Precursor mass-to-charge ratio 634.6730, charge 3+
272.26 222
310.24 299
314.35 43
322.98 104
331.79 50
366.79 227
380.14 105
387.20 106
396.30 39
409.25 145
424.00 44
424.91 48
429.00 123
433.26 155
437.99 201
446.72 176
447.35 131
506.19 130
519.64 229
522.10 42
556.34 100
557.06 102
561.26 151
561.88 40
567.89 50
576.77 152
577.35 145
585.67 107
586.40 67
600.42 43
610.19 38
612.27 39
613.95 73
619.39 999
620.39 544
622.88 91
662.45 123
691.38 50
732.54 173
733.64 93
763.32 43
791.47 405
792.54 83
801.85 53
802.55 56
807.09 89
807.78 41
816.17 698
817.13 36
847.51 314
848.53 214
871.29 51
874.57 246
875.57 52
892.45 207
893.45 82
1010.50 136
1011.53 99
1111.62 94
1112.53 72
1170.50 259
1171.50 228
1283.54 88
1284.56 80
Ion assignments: 272.26: y2, 310.24: y5^2, 366.79: y6^2, 409.25: y3, 433.26: b1, 506.19: y8^2, 556.34: y9^2, 561.26: b2, 576.77: b7-H2O^2, 585.67: b7^2, 619.39: y5, 662.45: b3 or y11-H2O^2, 732.54: y6, 733.64: y6 iso1, 791.47: b4, 792.54: b4 iso1, 807.09: b11-H2O^2, 816.17: b11^2, 847.51: y7, 848.53: y7 iso1, 874.57: b5-H2O, 875.57: b5-H2O iso1, 892.45: b5, 893.45: b5 iso1, 1010.50: y8, 1011.53: y8 iso1, 1111.62: y9, 1112.53: y9 iso1, 1170.50: b7, 1171.50: b7 iso1, 1283.54: b8, 1284.56: b8 iso1
Putative peptide: (+304.21)-QQTETYDLPLHPR
Match confidence: confident, 99%
Elemental formula: C78[13C]7H133N21[15N]2O26
Theoretical neutral mass: 1900.9968 Da
Precursor error: +0.2 ppm
Matched intensity: 68%
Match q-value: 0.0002
Protein: Retinal-specific phospholipid-transporting ATPase ABCA4 (Abca4, O35600)
Location: 2250-2262
Organism: Mus musculus
Order taken from the database: T3-E4, P9-L10, P12-R13

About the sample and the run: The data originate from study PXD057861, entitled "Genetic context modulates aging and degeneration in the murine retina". The sample was obtained from Mus musculus. Proteomics part of a multi-omics study of retinal aging across nine genetically diverse mouse strains (C57BL/6J, 129S1/SvImJ, NZO/HlLtJ, WSB/EiJ, CAST/EiJ, PWK/PhJ, NOD/ShiLtJ, A/J, BALB/cJ) at 4, 12 and 18+ months in both sexes. Retinal samples were randomized into TMTpro 16-plex multiplexes with a pooled carrier channel, so each run mixes strains and ages. The sample: material: retina; mixed conditions: nine mouse strains at 4, 12 and 18 months, both sexes, plus pooled carrier channel. Digestion was done with trypsin. Run on Orbitrap Eclipse, fragmented with CID. Low-resolution MS/MS; allow 0.5 m/z on fragment masses.